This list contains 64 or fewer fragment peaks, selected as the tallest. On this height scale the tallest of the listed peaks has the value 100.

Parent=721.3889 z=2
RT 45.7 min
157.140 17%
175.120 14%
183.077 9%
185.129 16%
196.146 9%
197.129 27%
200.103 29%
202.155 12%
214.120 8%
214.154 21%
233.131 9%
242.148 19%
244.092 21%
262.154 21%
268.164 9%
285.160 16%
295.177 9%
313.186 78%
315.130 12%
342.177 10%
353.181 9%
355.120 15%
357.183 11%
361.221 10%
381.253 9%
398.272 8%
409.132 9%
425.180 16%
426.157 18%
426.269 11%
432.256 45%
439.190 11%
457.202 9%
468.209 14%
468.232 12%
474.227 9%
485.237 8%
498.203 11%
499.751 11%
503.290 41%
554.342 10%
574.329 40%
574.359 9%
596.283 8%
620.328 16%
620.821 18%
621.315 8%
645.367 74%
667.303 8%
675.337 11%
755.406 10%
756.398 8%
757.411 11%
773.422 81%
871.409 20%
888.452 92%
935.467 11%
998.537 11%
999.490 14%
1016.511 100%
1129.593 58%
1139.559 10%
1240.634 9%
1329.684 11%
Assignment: LAQLQDQAAAAVSR (99%)
Formula: C60H104N20O21; Mass error: -3.6 ppm; Cleavages seen: 12 of 13; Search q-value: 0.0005; Species: Chlamydomonas reinhardtii; Neutral mass: 1440.763 Da
Annotated peaks: [(175.120, "y1"), (185.129, "b2"), (200.103, "internal AQ"), (214.120, "internal AAA"), (214.154, "internal QL-CO"), (242.148, "internal QL"), (244.092, "internal QD"), (262.154, "y2"), (295.177, "b3-H2O"), (313.186, "b3"), (315.130, "internal DQA"), (342.177, "internal QAAA"), (361.221, "y3"), (398.272, "a4"), (426.269, "b4"), (432.256, "y4"), (485.237, "internal QLQD"), (499.751, "y10-H2O++"), (503.290, "y5"), (574.329, "y6"), (620.328, "y12-H2O++"), (620.821, "y12-NH3++"), (645.367, "y7"), (755.406, "y8-H2O"), (756.398, "y8-NH3"), (773.422, "y8"), (888.452, "y9"), (999.490, "y10-NH3"), (1016.511, "y10"), (1129.593, "y11"), (1240.634, "y12-NH3")]

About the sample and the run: The sample derives from Chlamydomonas reinhardtii. Conditions of this sample: strain: CC-503 cw92 mt+; material: cells; extract: nuclear proteins; medium: TAP medium; time: 24 h. The digestion used trypsin. The instrument was maXis.